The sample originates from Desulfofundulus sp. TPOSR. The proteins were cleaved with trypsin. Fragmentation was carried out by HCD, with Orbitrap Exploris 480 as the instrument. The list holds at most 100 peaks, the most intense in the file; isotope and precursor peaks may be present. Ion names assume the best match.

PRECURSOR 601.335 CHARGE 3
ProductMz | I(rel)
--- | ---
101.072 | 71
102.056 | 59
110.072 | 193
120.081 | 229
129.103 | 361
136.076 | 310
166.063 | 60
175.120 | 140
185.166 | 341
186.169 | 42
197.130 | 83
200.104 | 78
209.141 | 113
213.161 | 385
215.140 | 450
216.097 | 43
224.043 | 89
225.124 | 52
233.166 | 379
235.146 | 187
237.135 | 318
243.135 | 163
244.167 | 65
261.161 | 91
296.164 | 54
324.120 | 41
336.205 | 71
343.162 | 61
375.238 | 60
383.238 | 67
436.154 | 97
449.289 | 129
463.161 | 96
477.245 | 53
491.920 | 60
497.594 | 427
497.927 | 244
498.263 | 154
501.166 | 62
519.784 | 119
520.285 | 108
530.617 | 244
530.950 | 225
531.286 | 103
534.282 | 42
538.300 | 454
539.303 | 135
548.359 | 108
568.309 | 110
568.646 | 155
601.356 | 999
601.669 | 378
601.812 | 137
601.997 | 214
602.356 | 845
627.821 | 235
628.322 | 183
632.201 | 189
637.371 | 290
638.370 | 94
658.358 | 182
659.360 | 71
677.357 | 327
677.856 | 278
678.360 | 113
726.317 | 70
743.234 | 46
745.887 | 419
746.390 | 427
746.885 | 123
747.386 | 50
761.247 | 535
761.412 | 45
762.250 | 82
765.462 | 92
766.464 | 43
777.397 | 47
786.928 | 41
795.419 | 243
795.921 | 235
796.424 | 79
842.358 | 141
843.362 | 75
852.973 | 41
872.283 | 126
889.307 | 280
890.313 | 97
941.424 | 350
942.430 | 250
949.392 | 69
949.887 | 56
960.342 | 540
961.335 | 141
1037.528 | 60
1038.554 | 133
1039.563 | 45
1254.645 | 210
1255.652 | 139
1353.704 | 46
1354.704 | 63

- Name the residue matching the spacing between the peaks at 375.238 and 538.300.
  Measured gap 163.062 versus residue mass 163.063: a match to tyrosine (Y).

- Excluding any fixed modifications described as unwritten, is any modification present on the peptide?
  Nope.

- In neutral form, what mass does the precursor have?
  Neutral mass: 1800.983 Da; formula: (m/z − 1.00728) × 3.

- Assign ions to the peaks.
  175.12 [y1 +R], 375.24 [y3 +TV], 538.30 [y4 +Y], 637.37 [y5 +V], 765.46 [y6 +K], 383.24 [y6++], 1038.55 [y9 +TGD], 519.78 [y9++], 1254.65 [y11 +SE], 627.82 [y11++], 1353.70 [y12 +V], 677.36 [y12++], 745.89 [y13++ +H], 497.59 [y13+++], 795.42 [y14++ +V], 530.62 [y14+++], 568.31 [y15+++ +L], 213.16 [b2 +VL], 449.29 [b4 +VH], 548.36 [b5 +V], 1037.53 [b10], 185.17 [a2], 336.21 [int. VHV], 102.06 [imm. E], 110.07 [imm. H], 136.08 [imm. Y], 186.17 [a2 isotope], 497.93 [y13+++ isotope], 498.26 [y13+++ 2nd isotope], 520.29 [y9++ isotope], 530.95 [y14+++ isotope], 531.29 [y14+++ 2nd isotope], 539.30 [y4 isotope], 568.65 [y15+++ isotope], 628.32 [y11++ isotope], 638.37 [y5 isotope], 677.86 [y12++ isotope], 678.36 [y12++ 2nd isotope], 746.39 [y13++ isotope], 746.89 [y13++ 2nd isotope], 747.39 [y13++ 3rd isotope], 766.46 [y6 isotope], 795.92 [y14++ isotope], 796.42 [y14++ 2nd isotope], 1039.56 [y9 isotope], 1255.65 [y11 isotope], 1354.70 [y12 isotope]

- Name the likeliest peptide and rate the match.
  VLVHVSETGDKVYTVR
Certainty: 99%
Close rivals: -